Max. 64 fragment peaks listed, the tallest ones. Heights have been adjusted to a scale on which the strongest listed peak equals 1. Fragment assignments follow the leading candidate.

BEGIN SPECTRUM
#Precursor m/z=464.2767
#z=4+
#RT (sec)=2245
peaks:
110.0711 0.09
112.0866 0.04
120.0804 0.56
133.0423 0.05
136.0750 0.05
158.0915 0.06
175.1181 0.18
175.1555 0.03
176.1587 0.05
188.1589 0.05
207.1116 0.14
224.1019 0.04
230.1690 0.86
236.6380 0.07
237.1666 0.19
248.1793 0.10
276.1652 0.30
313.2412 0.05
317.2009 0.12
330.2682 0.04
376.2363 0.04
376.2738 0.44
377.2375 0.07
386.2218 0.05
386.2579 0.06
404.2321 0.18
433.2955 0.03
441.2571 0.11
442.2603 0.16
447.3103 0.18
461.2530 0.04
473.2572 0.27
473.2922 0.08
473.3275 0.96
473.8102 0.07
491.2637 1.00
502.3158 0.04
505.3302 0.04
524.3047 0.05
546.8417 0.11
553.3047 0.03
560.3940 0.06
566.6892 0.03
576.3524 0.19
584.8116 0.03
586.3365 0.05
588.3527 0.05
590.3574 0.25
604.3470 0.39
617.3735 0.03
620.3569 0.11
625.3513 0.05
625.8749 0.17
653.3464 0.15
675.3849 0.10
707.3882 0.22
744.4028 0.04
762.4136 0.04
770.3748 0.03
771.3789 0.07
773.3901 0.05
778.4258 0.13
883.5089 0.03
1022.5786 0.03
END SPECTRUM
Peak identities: 376.2738 -> y1 +K(+229.16), 473.3275 -> y2 +P, 237.1666 -> y2^2+, 588.3527 -> y3 +D, 546.8417 -> y5^2+ +FK(+229.16), 590.3574 -> y6^2+ +S, 625.8749 -> y7^2+ +A, 317.2009 -> b1 +(+229.16)-S, 404.2321 -> b2 +S, 491.2637 -> b3 +S, 604.3470 -> b4 +I, 675.3849 -> b5 +A, 762.4136 -> b6 +S, 386.2218 -> b2-18, 473.2572 -> b3-18, 586.3365 -> b4-18, 744.4028 -> b6-18, 376.2363 -> a2, 576.3524 -> a4, 473.2922 -> int K(+229.16)D, 505.3302 -> int FK(+229.16), 620.3569 -> int FK(+229.16)D, 707.3882 -> int SFK(+229.16)D, 120.0804 -> imm(F), 230.1690 -> cleaved tag
Matches: {"(+229.16)-SSSIASFK(+229.16)DPK(+229.16)": 0.99}
Modifications: a TMT 6/10/11-plex tag on the N-terminus, a TMT 6/10/11-plex tag on K8 and a TMT 6/10/11-plex tag on K11; Elemental formula: C75[13C]12H143N16[15N]3O24; Theoretical neutral mass: 1853.0867 Da; Error: -4.8 ppm; Share of listed intensity explained: 69%; Bonds covered: 9 of 10; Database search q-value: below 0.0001; Protein: Plastin-2 (Lcp1, Q61233); Protein positions: 535-545; Measured neutral mass: 1853.078 Da; Order taken from the database: F7-K8

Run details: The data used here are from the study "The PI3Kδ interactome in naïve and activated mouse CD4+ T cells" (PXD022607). Material from Mus musculus was analysed. Sample conditions: material: CD4+ T cell blasts; extract: streptavidin affinity purification; mixed: p110δ-AviTag vs control pull-down, unstimulated vs TCR-stimulated. Digestion enzyme: trypsin. Fragmentation by HCD; spectra measured on Q Exactive Plus.